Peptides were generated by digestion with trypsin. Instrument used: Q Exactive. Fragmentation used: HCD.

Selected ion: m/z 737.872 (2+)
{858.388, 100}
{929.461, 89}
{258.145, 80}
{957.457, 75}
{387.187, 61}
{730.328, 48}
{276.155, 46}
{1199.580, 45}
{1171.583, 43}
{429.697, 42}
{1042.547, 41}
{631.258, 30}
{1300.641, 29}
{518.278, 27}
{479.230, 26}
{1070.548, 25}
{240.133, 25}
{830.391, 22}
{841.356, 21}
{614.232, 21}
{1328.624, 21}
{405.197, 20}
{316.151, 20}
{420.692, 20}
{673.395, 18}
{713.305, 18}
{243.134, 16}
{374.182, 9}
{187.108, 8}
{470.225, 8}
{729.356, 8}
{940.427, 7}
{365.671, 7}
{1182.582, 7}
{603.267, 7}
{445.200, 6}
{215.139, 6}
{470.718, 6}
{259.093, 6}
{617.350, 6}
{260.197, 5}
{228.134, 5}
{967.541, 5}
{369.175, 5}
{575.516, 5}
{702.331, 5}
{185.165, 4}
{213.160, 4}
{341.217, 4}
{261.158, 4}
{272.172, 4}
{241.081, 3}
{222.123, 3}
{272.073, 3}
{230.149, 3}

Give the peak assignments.
185.165: int VL-CO, 213.160: int VL, 215.139: int LE-CO, 228.134: int VQ, 241.081: int EE-H2O, 243.134: int LE, 258.145: y2-H2O, 259.093: int EE, 272.073: b2-NH3, 276.155: y2, 341.217: int QVL, 365.671: b6++, 387.187: y3-H2O, 405.197: y3, 420.692: b7-H2O++, 429.697: b7++, 445.200: b3, 470.225: b8-H2O++, 470.718: b8-NH3++, 479.230: b8++, 518.278: y4, 603.267: a5, 614.232: b5-NH3, 617.350: y5, 631.258: b5, 702.331: a6, 713.305: b6-NH3, 729.356: precursor-NH3++, 730.328: b6, 830.391: a7, 841.356: b7-NH3, 858.388: b7, 929.461: a8, 940.427: b8-NH3, 957.457: b8, 1042.547: a9, 1070.548: b9, 1171.583: a10, 1199.580: b10, 1328.624: b11

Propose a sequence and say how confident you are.
QC[+57.0215]RGEVQVLEEK
Confidence: almost certain

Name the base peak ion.
It is b7 at m/z 858.388: the first 7 residues (QCRGEVQ), charge 1+.

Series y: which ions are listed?
y2, y3, y4 and y5.

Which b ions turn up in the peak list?
b3, b5, b6, b7, b8, b9, b10 and b11.

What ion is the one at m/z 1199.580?
It is b10 at m/z 1199.580: the first 10 residues (QCRGEVQVLE), charge 1+.